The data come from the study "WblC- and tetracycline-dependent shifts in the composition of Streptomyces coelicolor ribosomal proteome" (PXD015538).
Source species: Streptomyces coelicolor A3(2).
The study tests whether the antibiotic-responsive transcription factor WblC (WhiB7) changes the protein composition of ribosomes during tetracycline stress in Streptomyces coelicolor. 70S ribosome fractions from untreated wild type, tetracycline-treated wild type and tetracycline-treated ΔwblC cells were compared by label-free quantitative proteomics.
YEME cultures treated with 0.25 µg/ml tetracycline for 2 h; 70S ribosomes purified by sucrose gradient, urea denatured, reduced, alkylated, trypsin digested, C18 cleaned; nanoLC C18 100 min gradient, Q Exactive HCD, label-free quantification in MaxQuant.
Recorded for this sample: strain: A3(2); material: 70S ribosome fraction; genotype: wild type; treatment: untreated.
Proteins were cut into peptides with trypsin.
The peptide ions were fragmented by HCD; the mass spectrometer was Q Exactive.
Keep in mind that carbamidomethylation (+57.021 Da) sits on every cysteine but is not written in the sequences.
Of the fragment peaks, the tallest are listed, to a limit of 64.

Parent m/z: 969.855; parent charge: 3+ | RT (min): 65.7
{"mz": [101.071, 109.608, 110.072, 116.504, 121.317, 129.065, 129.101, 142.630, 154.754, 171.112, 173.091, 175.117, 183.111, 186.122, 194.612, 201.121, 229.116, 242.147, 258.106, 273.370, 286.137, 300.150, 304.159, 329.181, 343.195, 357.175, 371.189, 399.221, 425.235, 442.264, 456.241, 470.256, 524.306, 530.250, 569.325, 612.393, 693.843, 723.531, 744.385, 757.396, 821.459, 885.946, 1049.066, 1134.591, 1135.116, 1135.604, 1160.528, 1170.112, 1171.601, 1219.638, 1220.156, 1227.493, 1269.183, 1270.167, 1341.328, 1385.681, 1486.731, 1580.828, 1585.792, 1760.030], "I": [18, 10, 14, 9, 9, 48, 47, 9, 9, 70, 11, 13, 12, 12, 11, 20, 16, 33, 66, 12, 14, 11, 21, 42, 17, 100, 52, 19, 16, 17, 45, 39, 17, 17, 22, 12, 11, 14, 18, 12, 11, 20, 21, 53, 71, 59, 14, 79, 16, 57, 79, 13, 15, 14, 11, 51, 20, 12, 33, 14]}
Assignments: 175.12 y1 +R; 304.16 y2 +E; 530.25 y4 +PE; 744.39 y6 +LT; 1160.53 y10; 1385.68 y12 +PK; 1486.73 y13 +T; 1585.79 y14 +V; 885.95 y16++ +GK; 1134.59 y21++; 1170.11 y22++ +A; 1219.64 y23++ +V; 1269.18 y24++ +V; 171.11 b2 +IG; 242.15 b3 +A; 371.19 b4 +E; 470.26 b5 +V; 569.33 b6 +V; 343.20 a4; 442.26 a5; 258.11 int. GAE; 286.14 int. GDI; 300.15 int. AEV; 357.18 int. GAEV; 399.22 int. AEVV
Assignment: IGAEVVAGDILVGKVTPKGETELTPEER
P(correct): 99%
Modified residues: none
Chemical formula: C127H215N33O44
Calculated mass: 2906.5601 Da
Explained intensity: 53%
Source protein: DNA-directed RNA polymerase subunit beta (rpoB, Q9L0L0)
Position in protein: 778-805
Measured neutral mass: 2906.543 Da